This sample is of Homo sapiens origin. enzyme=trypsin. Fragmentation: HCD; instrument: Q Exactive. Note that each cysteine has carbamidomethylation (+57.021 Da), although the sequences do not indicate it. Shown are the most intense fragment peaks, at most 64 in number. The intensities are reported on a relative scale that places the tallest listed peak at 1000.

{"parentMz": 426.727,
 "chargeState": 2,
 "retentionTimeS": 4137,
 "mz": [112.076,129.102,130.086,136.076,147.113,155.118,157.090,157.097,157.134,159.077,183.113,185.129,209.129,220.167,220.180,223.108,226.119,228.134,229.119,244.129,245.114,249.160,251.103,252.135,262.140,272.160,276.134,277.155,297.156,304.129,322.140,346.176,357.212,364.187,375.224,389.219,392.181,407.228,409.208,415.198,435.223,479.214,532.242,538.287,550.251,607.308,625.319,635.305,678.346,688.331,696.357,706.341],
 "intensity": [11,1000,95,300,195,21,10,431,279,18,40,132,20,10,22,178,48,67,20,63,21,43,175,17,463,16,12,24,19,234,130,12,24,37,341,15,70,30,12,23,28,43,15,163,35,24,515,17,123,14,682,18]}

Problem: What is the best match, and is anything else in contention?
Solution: [Carbamyl]-LASYLDK - 85%

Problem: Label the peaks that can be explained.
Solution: 129.10 (a1), 696.36 (y6), 625.32 (y5), 262.14 (y2), 157.10 (b1), 375.22 (y3), 136.08 (Imm-Y), 304.13 (internal-ASY-H2O), 147.11 (y1), 223.11 (internal-SY-CO), 251.10 (internal-SY), 538.29 (y4), 322.14 (internal-ASY), 678.35 (y6-H2O), 130.09 (y1-NH3), 392.18 (internal-YLD), 228.13 (b2), 244.13 (y2-H2O), 479.21 (internal-SYLD), 249.16 (internal-YL-CO), 364.19 (internal-SYL), 435.22 (internal-ASYL), 607.31 (y5-H2O), 277.16 (internal-YL), 357.21 (y3-H2O), 245.11 (y2-NH3), 229.12 (internal-LD), 297.16 (b3-H2O), 706.34 (b6), 159.08 (internal-AS), 688.33 (b6-H2O), 346.18 (internal-SYL-H2O)